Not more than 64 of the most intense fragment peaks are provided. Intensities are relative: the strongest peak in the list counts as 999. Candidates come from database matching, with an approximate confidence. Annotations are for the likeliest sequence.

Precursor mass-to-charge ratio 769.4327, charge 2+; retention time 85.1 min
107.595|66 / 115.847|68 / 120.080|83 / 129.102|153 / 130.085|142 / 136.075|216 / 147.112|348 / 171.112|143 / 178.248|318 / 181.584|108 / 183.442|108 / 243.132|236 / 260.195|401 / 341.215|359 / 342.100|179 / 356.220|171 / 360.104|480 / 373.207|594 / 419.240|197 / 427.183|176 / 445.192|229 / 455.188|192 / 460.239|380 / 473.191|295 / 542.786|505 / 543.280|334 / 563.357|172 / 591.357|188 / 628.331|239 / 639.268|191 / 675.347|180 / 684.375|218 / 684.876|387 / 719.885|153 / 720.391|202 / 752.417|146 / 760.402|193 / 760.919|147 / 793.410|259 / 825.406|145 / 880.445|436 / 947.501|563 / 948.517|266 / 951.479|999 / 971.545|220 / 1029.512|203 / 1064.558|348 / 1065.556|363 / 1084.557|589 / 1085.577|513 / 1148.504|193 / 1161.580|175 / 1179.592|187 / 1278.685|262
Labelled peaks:
147.112	y1 +K
260.195	y2 +L
947.501	y9
1084.557	y10 +H
542.786	y10++
684.375	y13++ +LGI
171.112	b2 +VA
341.215	b4 +LG
591.357	b6 +IH
1179.592	b12
129.102	y1-H2O
130.085	y1-NH3
1161.580	b12-H2O
760.919	precursor-NH3++
445.192	SDIE internal
Peptide: VALGIHGSDIESVLK
P(correct): 99%
Monoisotopic mass: 1536.8512 Da; Mass error: -0.2 ppm; Explained intensity: 30%; Backbone bonds with an ion: 7 of 14; Precursor neutral mass: 1536.851 Da

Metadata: Yeast (Saccharomyces cerevisiae) strains expressing HA-tagged Tom40 or a Tom40-18 variant were compared with a pdr5-deletion strain carrying the empty p426-ADH vector, four replicates each. The design likely probes proteins associated with the mitochondrial outer membrane translocase Tom40. Sample details: organism: Saccharomyces cerevisiae. Enzyme used for proteolysis: trypsin. MS/MS fragmentation: HCD.